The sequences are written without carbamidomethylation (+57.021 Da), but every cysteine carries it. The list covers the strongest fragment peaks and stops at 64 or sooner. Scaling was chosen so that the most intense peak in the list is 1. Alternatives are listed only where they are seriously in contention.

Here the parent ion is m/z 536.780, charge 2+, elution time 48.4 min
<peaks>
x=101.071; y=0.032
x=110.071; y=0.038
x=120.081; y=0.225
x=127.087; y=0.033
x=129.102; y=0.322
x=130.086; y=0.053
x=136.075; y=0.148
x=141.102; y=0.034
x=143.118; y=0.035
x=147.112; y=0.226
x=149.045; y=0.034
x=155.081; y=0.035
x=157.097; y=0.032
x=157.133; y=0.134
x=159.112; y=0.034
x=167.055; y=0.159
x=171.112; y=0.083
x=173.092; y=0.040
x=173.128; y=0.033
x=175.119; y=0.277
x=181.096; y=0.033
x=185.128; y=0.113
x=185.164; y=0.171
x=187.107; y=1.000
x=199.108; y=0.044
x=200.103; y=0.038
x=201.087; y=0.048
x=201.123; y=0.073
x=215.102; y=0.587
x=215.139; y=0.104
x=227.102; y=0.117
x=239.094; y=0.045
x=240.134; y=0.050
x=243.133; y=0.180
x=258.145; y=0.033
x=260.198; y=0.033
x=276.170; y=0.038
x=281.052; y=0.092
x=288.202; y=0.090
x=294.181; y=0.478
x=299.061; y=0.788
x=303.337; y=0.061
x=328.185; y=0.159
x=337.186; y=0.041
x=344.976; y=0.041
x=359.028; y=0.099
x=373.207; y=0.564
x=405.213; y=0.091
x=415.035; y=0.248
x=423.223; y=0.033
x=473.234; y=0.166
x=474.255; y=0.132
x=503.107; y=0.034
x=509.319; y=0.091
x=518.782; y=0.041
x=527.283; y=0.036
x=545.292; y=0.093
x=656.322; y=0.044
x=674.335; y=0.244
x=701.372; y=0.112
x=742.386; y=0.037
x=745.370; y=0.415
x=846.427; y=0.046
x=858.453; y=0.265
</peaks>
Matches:
#1 DVLAEATPEK 99%
Modifications: none
Elemental formula: C46H77N11O18
Calculated mass: 1071.5448 Da
Termini: one end was not made by the enzyme
Explained peaks: 147.112 is y1; 373.207 is y3; 474.255 is y4; 545.292 is y5; 674.335 is y6; 745.370 is y7; 858.453 is y8; 215.102 is b2; 328.185 is b3; 129.102 is y1-18; 130.086 is y1-17; 258.145 is y2-18; 527.283 is y5-18; 656.322 is y6-18; 187.107 is a2; 155.081 is internal AT-18; 157.133 is internal LA-28; 171.112 is internal TP-28; 173.092 is internal AT; 181.096 is internal TP-18; 185.128 is internal LA; 199.108 is internal TP; 201.087 is internal AE; 227.102 is internal PE

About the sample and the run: Peptides were produced with trypsin as the protease. Recorded on Q Exactive HF.